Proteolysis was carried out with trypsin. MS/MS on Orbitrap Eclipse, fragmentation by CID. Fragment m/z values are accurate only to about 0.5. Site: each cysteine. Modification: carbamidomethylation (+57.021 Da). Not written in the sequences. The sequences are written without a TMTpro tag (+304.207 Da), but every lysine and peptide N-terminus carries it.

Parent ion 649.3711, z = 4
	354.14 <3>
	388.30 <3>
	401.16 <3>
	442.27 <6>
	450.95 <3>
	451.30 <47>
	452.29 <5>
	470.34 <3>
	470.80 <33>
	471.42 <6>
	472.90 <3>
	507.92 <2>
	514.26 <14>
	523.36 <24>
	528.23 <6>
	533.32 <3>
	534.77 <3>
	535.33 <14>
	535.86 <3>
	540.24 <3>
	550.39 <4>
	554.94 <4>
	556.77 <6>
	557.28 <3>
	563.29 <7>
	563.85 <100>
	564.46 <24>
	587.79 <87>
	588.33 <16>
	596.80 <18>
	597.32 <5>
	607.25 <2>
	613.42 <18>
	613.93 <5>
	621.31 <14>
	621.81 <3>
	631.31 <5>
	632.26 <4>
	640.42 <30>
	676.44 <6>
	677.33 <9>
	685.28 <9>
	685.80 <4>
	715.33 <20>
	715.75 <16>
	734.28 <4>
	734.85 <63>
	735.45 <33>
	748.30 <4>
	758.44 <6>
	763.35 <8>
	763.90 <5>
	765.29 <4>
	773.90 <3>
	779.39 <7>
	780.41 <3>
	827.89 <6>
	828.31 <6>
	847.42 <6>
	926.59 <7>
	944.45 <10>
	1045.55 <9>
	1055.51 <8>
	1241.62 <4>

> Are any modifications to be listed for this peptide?
No.

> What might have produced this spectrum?
LFDVFEGEQVGEGKK (prob. 99%)

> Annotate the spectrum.
563.85: y5++, 734.85: b10++, 451.30: y1+, 470.80: y3++, 613.42: y6++, 535.33: y4++, 621.31: b8++, 514.26: y9+++, 685.28: b9++, 677.33: y7++ or y13+++, 763.35: b11++, 1055.51: b6+, 779.39: b4+, 926.59: b5+, 827.89: b12++, 452.29: y1+ isotope, 1241.62: b8+, 780.41: b4+ isotope

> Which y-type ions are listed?
y1, y3, y4, y5, y6 and y9.